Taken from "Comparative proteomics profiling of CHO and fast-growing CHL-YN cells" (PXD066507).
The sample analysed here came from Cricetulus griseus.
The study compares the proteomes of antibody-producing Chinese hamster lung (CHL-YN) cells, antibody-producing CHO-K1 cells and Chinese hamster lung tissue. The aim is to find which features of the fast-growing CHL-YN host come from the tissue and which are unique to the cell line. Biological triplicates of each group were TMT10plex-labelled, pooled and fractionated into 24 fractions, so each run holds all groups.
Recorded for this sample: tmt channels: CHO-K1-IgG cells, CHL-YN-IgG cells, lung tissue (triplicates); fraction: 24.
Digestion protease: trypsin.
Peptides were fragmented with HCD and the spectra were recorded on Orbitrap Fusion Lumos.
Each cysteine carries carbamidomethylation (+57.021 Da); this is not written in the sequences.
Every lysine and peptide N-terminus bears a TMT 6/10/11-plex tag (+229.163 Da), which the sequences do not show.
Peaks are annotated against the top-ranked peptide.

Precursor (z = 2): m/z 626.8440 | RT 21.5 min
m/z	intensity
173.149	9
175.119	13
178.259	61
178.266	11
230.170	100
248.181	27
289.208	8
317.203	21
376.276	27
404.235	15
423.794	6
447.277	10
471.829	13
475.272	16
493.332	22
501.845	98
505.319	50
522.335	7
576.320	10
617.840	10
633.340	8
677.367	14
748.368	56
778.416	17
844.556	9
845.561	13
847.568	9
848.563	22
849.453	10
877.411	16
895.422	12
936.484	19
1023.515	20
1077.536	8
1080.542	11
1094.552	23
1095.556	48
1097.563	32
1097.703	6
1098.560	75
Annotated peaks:
y1 +K 376.276
y2 +E 505.319
y4 +GD 677.367
y5 +T 778.416
y6 +A 849.453
y7 +S 936.484
b1 +S 317.203
b2 +S 404.235
b3 +A 475.272
b4 +T 576.320
b5 +G 633.340
b6 +D 748.368
b7 +E 877.411
a1 289.208
a3 447.277
p-H2O++ 617.840
intact tag 230.170
Proposed sequence: SSATGDEK
Probability correct: 0.99
Not ruled out: none
Mass error: +1.8 ppm | Explained intensity: 42% | Cleavages seen: 7 of 7 | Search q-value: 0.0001 | Observed mass: 1251.673 Da